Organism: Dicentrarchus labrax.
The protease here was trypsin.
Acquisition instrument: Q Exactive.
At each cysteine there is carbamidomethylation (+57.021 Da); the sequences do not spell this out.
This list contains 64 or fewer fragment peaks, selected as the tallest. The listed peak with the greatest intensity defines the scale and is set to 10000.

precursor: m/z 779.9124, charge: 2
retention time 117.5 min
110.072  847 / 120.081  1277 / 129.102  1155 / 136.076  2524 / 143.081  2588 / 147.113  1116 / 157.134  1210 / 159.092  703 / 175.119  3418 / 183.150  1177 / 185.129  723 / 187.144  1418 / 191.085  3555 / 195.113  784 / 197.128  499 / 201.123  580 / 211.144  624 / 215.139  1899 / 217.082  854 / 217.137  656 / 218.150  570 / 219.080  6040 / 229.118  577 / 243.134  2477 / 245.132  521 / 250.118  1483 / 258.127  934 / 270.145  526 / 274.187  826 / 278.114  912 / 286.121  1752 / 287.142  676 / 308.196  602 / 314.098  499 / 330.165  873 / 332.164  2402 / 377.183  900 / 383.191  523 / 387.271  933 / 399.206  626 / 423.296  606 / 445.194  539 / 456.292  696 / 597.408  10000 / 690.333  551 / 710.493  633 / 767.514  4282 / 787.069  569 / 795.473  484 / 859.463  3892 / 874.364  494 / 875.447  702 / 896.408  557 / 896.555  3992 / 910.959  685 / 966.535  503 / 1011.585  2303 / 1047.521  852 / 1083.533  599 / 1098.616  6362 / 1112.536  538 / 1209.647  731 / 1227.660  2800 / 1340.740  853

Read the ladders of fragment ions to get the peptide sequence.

The precursor ion at m/z 779.9124 carries charge 2+, so its neutral mass is 1557.810 Da.

In the y series, reading runs from the C-terminus and begins at water plus a proton (19.018):
y1 175.119: +156.101 = R
y2 274.187: +99.068 = V
y3 387.271: +113.084 = L/I
y5 597.408: +210.137 = tentatively L/I + P, order unknown
y6 710.493: +113.085 = L/I
y7 767.514: +57.021 = G
y8 896.555: +129.041 = E
y9 1011.585: +115.030 = D
y10 1098.616: +87.031 = S
y11 1227.660: +129.044 = E
y12 1340.740: +113.080 = L/I
Subtracting the last y ion from MH+: 218.08 = tentatively A + M(+15.99), or M + S, order unknown

b series, read from the N-terminus, beginning at a proton (1.007):
b2 219.080: +218.073 = tentatively A + M(+15.99), or M + S, order unknown
b3 332.164: +113.084 = L/I

That gives [gap 218.073]LESDEGL[gap 210.137]LVR; these steps do not settle the rest. Read L as L or I.

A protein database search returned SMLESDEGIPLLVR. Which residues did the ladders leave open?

218.073 Da is SM, whose residues add up to 218.073.
210.137 Da is PL, whose residues add up to 210.137.
Total: 1557.807 Da calculated, 1557.810 Da from the precursor.

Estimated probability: 0.99
Labelled peaks: y1 175.12; IP-28 internal 183.15; a2 191.09; IP internal 211.14; LE-28 internal 215.14; ES internal 217.08; ML-28 internal 217.14; b2 219.08; LE internal 243.13; ML internal 245.13; y2 274.19; LES internal 330.17; b3 332.16; y3 387.27; PLLV internal 423.30; LESD internal 445.19; y5 597.41; y6 710.49; y7 767.51; y8 896.56; y9 1011.59; y10 1098.62; y11-18 1209.65; y11 1227.66; y12 1340.74